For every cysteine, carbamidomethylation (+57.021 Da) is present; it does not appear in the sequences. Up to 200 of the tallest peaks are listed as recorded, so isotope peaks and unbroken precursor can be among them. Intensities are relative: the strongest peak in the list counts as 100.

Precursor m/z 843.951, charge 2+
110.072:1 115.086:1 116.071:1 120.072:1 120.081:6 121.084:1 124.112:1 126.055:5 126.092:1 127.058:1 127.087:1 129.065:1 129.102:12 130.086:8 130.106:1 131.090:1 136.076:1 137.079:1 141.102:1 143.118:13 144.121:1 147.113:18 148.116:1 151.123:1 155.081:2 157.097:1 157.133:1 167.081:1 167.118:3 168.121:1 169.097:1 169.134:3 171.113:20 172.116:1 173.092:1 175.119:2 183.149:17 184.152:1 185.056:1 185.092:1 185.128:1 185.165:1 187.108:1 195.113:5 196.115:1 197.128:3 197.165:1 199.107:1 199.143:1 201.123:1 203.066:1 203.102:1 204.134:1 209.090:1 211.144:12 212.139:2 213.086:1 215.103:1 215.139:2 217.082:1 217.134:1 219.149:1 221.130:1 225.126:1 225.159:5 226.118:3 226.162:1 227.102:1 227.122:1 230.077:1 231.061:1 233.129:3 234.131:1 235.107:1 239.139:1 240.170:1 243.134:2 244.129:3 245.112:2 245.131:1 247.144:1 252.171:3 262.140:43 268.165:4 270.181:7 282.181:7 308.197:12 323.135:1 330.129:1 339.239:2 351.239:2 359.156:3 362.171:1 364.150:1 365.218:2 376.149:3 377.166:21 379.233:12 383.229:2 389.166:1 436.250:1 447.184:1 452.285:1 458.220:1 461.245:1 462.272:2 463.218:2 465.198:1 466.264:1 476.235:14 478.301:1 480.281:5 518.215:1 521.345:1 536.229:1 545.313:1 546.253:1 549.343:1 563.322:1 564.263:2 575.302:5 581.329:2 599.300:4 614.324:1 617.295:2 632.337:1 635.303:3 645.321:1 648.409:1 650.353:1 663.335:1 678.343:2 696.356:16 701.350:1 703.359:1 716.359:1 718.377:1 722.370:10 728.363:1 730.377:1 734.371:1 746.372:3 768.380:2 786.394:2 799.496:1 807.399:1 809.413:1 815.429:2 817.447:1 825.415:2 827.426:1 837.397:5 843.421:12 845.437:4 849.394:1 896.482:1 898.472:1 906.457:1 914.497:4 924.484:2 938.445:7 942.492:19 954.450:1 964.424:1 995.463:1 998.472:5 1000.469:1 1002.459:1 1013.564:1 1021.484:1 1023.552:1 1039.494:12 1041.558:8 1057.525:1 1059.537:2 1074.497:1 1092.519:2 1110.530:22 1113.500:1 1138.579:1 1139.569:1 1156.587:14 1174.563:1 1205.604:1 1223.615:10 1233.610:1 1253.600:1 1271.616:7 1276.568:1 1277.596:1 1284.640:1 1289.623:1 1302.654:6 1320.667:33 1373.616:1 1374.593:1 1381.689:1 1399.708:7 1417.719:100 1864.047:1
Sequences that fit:
  GLVPPLATTDFVVDDK (confidence 99%)
Elemental formula: C77H123N17O25; Calculated monoisotopic mass: 1685.8876 Da; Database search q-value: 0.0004
Interpreted peaks: 147.113 (y1), 262.140 (y2), 377.166 (y3), 476.235 (y4), 575.302 (y5), 722.370 (y6), 837.397 (y7), 938.445 (y8), 1039.494 (y9), 1110.530 (y10), 1223.615 (y11), 1320.667 (y12), 1417.719 (y13), 171.113 (b2), 270.181 (b3), 648.409 (b7), 129.102 (y1-H2O), 130.086 (y1-NH3), 244.129 (y2-H2O), 245.112 (y2-NH3), 359.156 (y3-H2O), 458.220 (y4-H2O), 1021.484 (y9-H2O), 1092.519 (y10-H2O), 1205.604 (y11-H2O), 1302.654 (y12-H2O), 1399.708 (y13-H2O), 252.171 (b3-H2O), 143.118 (a2), 155.081 (int. AT-H2O), 157.133 (int. LA-CO), 167.118 (int. PP-CO), 169.134 (int. VP-CO), 173.092 (int. AT), 183.149 (int. PL-CO), 185.092 (int. TT-H2O), 185.128 (int. LA), 187.108 (int. VD-CO), 195.113 (int. PP), 197.128 (int. VP), 199.143 (int. VV), 203.066 (int. DD-CO), 203.102 (int. TT), 211.144 (int. PL), 215.103 (int. VD), 217.082 (int. TD), 219.149 (int. FV-CO), 231.061 (int. DD), 247.144 (int. FV), 282.181 (int. PLA), 308.197 (int. PPL), 330.129 (int. VDD), 362.171 (int. DFV), 364.150 (int. TDF), 379.233 (int. PPLA), 383.229 (int. PLAT), 389.166 (int. ATTD), 463.218 (int. TDFV), 465.198 (int. TTDF), 480.281 (int. PPLAT), 581.329 (int. PPLATT), 599.300 (int. PLATTD), 120.081 (imm. F), 121.084 (imm. F isotope), 130.106 (y1-H2O isotope), 131.090 (y1-NH3 isotope), 144.121 (a2 isotope), 148.116 (y1 isotope), 168.121 (int. PP-CO isotope), 172.116 (b2 isotope), 184.152 (int. PL-CO isotope), 196.115 (int. PP isotope), 245.131 (y2-H2O isotope)

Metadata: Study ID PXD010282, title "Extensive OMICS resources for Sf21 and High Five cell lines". Organisms in this study: Spodoptera frugiperda and Trichoplusia ni. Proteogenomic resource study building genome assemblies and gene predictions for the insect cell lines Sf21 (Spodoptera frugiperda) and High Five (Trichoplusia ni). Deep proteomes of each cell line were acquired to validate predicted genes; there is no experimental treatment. The sample: strain: Sf21; material: cells; extract: tryptic peptides, high pH reversed-phase prefractionated; method: MaxQuant Andromeda peak list, HCD FTMS. Protein cleavage by trypsin. Charge deconvolution was applied to those fragments whose charge was readable.